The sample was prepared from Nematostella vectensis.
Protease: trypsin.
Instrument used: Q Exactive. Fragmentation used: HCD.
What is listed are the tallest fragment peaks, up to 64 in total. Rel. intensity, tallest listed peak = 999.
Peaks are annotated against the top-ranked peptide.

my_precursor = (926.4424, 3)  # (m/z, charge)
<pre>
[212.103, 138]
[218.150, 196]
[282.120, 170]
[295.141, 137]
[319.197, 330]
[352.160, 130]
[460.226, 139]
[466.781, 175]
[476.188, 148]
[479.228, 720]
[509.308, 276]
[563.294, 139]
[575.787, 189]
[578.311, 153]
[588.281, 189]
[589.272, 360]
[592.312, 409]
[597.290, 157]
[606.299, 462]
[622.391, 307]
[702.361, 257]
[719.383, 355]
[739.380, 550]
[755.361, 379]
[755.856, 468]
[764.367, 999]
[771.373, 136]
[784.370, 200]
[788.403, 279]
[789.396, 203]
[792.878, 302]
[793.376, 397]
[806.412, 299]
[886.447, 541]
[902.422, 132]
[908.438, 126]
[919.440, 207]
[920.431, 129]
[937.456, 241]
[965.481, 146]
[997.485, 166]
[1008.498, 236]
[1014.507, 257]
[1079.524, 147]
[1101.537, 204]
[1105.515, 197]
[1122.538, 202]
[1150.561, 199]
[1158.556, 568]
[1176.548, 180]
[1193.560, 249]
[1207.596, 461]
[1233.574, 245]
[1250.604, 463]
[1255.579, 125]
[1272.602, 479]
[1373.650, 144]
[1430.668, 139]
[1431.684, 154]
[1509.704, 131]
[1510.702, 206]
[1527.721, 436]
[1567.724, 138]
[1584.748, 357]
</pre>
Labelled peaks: 212.103 -> GPG internal; 218.150 -> y(2); 282.120 -> b(2); 319.197 -> y(3); 460.226 -> b(9)-H2O²⁺; 479.228 -> y(4); 592.312 -> y(5); 597.290 -> b(12)²⁺; 606.299 -> b(6); 719.383 -> b(7); 739.380 -> y(6); 755.361 -> y(14)-H2O²⁺; 755.856 -> y(14)-NH3²⁺; 764.367 -> y(14)²⁺; 784.370 -> y(15)-NH3²⁺; 788.403 -> b(8)-H2O; 792.878 -> y(15)²⁺; 793.376 -> y(15)²⁺+i; 806.412 -> b(8); 886.447 -> y(7); 919.440 -> b(9)-H2O; 920.431 -> precursor-H2O³⁺; 937.456 -> b(9); 997.485 -> y(8)-NH3; 1008.498 -> b(10); 1014.507 -> y(8); 1101.537 -> y(9); 1105.515 -> b(11)-NH3; 1122.538 -> b(11); 1158.556 -> y(10); 1176.548 -> b(12)-NH3; 1233.574 -> b(13)-NH3; 1250.604 -> b(13); 1255.579 -> y(11)-NH3; 1272.602 -> y(11); 1373.650 -> y(12); 1430.668 -> y(13); 1509.704 -> y(14)-H2O; 1510.702 -> y(14)-NH3; 1527.721 -> y(14); 1567.724 -> y(15)-NH3; 1584.748 -> y(15)
Peptide: (carb)-HTGPGILSMANAGPGTNGSQFFLC(cam)TAK
Match confidence: 50%
Also possible: something unlisted (prob. 50%)
Measured neutral mass: 2776.305 Da